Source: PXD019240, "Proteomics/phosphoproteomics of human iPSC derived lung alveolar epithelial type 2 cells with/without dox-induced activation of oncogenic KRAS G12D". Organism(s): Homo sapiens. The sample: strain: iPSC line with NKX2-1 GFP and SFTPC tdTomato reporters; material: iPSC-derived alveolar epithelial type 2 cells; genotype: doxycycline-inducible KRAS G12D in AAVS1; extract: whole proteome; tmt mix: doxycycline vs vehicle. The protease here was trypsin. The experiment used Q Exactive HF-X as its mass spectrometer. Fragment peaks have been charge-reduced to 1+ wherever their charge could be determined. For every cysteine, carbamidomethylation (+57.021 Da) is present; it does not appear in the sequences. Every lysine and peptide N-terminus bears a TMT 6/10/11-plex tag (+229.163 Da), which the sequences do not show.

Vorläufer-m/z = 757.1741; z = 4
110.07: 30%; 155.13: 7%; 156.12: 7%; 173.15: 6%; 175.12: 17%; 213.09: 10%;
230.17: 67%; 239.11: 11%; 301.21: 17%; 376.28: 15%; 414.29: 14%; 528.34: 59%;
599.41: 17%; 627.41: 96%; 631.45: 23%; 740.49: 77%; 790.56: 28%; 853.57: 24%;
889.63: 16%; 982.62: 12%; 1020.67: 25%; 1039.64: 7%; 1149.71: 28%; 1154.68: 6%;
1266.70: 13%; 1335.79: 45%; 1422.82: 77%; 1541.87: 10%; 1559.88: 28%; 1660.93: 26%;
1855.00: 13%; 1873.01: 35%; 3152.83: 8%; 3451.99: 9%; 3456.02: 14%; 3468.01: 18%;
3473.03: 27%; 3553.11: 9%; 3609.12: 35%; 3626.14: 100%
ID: AINVLLEGNPDTHSWEMVGKK 0.99
Chemical formula: C127[13C]12H224N31[15N]3O38S; Monoisotopic mass: 3024.6675 Da; Matched intensity: 72%; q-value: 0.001; Protein: Ubiquitin-associated protein 2-like (UBAP2L, Q14157); Protein positions: 82-102; Taxon: Homo sapiens; Residues the ladder does not order: P10-D11, G19-K20
Assignments: 110.07 Imm-H, 213.09 PD internal, 230.17 cleaved tag, 239.11 TH internal, 301.21 b1, 376.28 y1, 414.29 b2, 528.34 b3, 599.41 a4, 627.41 b4, 740.49 b5, 790.56 y3, 853.57 b6, 889.63 y4, 982.62 b7, 1020.67 y5, 1039.64 b8, 1149.71 y6, 1335.79 y7, 1422.82 y8, 1541.87 y9-H2O, 1559.88 y9, 1660.93 y10, 1855.00 y12-H2O, 1873.01 y12